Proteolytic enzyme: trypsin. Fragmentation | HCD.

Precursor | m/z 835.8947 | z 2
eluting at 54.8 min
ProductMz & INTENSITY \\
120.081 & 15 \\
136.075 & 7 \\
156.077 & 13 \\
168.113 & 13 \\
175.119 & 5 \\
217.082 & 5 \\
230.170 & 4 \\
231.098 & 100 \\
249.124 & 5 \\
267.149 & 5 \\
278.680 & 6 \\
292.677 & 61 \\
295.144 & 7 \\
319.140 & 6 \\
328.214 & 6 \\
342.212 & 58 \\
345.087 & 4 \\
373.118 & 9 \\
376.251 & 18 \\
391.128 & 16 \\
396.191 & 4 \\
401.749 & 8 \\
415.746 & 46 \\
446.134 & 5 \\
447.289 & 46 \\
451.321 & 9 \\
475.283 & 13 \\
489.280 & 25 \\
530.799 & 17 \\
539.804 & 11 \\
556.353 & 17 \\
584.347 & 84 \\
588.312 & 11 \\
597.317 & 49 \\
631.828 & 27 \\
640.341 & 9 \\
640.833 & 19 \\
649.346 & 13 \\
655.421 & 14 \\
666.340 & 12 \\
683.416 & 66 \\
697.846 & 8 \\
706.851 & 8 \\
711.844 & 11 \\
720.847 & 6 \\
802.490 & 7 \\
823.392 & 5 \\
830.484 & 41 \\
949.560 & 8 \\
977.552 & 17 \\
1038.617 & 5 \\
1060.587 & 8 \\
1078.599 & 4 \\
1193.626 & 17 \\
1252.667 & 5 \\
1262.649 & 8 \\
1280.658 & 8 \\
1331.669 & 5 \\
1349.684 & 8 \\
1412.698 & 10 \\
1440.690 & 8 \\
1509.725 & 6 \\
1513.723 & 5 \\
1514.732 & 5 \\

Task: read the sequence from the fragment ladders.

The neutral mass calculated from the precursor m/z 835.8947 and charge 2+ is 1669.775 Da.

b series, read from the N-terminus, beginning at a proton (1.007):
b1 376.251: +375.244 = A with the terminal +304.21
b2 447.289: +71.038 = A
b3 584.347: +137.058 = H
b4 683.416: +99.069 = V
b5 830.484: +147.068 = F
b6 977.552: +147.068 = F
b7 1078.599: +101.047 = T
b8 1193.626: +115.027 = D
b9 1280.658: +87.032 = S
b10 1440.690: +160.032 = C(+57.02)
MH+ minus water minus the last b ion: 212.08 = possibly D + P (order not shown)

What the steps support is [TMTpro]-AAHVFFTDSC[Carbamidomethyl][212.08]; they leave the rest open.

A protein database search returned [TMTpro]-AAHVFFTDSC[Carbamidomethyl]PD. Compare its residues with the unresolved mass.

The gap of 212.08 is PD, calculated 212.080.
Peptide mass: 1669.773 Da (calculated).

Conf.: 99%
Marked peaks: [(120.081, "immonium F"), (217.082, "int(TD)"), (231.098, "y2"), (249.124, "int(FT)"), (267.149, "int(FF-CO)"), (295.144, "int(FF)"), (373.118, "y3-H2O"), (376.251, "b1"), (391.128, "y3"), (396.191, "int(FFT)"), (447.289, "b2"), (489.280, "b6++"), (530.799, "b7-H2O++"), (539.804, "b7++"), (556.353, "a3"), (584.347, "b3"), (588.312, "b8-H2O++"), (597.317, "b8++"), (631.828, "b9-H2O++"), (640.833, "b9++"), (655.421, "a4"), (683.416, "b4"), (711.844, "b10-H2O++"), (720.847, "b10++"), (802.490, "a5"), (830.484, "b5"), (949.560, "a6"), (977.552, "b6"), (1060.587, "b7-H2O"), (1078.599, "b7"), (1193.626, "b8"), (1252.667, "a9"), (1262.649, "b9-H2O"), (1280.658, "b9"), (1412.698, "a10"), (1440.690, "b10")]